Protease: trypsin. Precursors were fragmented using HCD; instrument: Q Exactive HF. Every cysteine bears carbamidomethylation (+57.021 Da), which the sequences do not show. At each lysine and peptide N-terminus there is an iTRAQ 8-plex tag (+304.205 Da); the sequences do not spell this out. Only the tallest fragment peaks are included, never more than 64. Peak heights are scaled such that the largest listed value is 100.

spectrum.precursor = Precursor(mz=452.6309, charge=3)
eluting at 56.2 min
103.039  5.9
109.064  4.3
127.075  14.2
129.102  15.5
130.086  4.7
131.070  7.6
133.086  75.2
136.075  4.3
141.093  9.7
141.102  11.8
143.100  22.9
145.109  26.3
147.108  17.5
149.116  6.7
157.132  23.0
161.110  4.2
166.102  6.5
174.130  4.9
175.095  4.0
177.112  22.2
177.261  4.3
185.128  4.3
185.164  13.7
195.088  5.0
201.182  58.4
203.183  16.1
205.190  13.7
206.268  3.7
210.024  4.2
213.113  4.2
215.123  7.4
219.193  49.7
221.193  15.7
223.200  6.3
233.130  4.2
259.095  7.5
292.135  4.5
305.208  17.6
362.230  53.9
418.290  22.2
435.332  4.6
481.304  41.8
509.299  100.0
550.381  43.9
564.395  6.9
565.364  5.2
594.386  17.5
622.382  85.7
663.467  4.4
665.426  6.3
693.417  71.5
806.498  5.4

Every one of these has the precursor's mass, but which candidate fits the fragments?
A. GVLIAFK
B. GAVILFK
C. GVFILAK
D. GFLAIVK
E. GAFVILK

Answer: D
b and y ions matched to peaks: 1 for A, 1 for B, 1 for C, 7 for D and 2 for E.

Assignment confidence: probable, 95%
Annotation: 157.132 int LA-CO | 185.128 int LA | 305.208 tag ion | 362.230 b1 | 481.304 a2 | 509.299 b2 | 550.381 y2 | 594.386 a3 | 622.382 b3 | 663.467 y3 | 665.426 a4 | 693.417 b4 | 806.498 b5